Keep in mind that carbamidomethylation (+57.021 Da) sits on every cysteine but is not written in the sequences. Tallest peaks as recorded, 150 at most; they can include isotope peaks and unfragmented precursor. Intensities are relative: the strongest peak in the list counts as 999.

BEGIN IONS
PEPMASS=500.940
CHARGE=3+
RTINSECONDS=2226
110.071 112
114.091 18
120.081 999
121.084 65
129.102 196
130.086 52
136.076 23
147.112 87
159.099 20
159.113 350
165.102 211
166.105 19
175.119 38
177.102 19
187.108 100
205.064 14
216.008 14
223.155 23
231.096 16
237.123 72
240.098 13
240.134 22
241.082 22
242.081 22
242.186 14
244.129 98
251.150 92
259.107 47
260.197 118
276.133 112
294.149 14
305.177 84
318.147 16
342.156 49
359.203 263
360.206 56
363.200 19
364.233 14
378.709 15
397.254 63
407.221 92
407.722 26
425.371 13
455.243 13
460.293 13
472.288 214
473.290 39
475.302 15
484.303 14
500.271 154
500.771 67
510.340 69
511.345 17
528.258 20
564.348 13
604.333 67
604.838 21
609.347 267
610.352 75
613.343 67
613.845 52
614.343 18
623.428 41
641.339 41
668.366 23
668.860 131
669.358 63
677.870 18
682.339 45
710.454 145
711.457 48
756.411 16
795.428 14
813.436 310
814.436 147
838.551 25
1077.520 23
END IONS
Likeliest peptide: FQEEEKSLLHLK, probability 0.99
Calculated monoisotopic mass: 1499.7984 Da | Neutral mass: 1499.798 Da | Order not fixed by the main ion series: F1-Q2
Peak assignments:
mz,ion
110.071,Imm-H
120.081,Imm-F
121.084,Imm-F isotope
129.102,y_1-H2O
130.086,y_1-NH3
147.112,y_1
223.155,int LH-CO
242.186,y_2-H2O
251.150,int LH
259.107,b_2-NH3
260.197,y_2
276.133,b_2
364.233,int LLH
397.254,y_3
475.302,y_8-H2O 2+
484.303,y_8 2+
510.340,y_4
511.345,y_4 isotope
604.333,y_10-H2O 2+
604.838,y_10-H2O 2+ isotope
613.343,y_10 2+
613.845,y_10 2+ isotope
614.343,y_10 2+ 2nd isotope
623.428,y_5
668.366,y_11-H2O 2+
710.454,y_6
711.457,y_6 isotope
838.551,y_7

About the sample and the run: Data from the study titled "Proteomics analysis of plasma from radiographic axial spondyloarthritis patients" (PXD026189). Sample source (organism): Homo sapiens. Experimental condition: material: depleted plasma; time: baseline; treatment: none (pre-treatment); clinical group: axial spondyloarthritis, non-responder. The digesting enzyme was trypsin. The instrument used was Q Exactive HF.